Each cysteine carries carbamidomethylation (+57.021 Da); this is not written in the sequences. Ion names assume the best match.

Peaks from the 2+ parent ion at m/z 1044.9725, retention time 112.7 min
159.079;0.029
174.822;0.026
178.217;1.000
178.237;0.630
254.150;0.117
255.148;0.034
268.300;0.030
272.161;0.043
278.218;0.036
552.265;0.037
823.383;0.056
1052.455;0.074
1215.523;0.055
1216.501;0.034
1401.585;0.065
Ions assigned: y(4) at 552.27, y(7) at 823.38, y(9) at 1052.46, y(10) at 1215.52, y(11) at 1401.59, b(2) at 159.08, b(3) at 272.16, b(3)-H2O at 254.15
Suggested sequence: ASLLSSEWYNDAAEFEEK
Estimated confidence: highly likely, 90%
Elemental formula: C93H133N21O34 | Calculated mass: 2087.9324 Da | Error: -0.9 ppm | Bond coverage: 7 of 17 | Precursor neutral mass: 2087.930 Da | Residues whose order the peaks leave open: A1-S2, L4-E7, N10-D11, A12-E14, F15-K18

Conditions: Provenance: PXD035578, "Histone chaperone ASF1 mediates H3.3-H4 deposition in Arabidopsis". Origin (species): Arabidopsis thaliana. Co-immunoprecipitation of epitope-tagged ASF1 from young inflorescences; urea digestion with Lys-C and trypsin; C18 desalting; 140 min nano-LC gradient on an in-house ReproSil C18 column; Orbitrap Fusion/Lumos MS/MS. Recorded for this sample: strain: Col-0; method: IP-MS, 140 min gradient, Orbitrap. The digest was prepared with trypsin. Precursors were fragmented using HCD.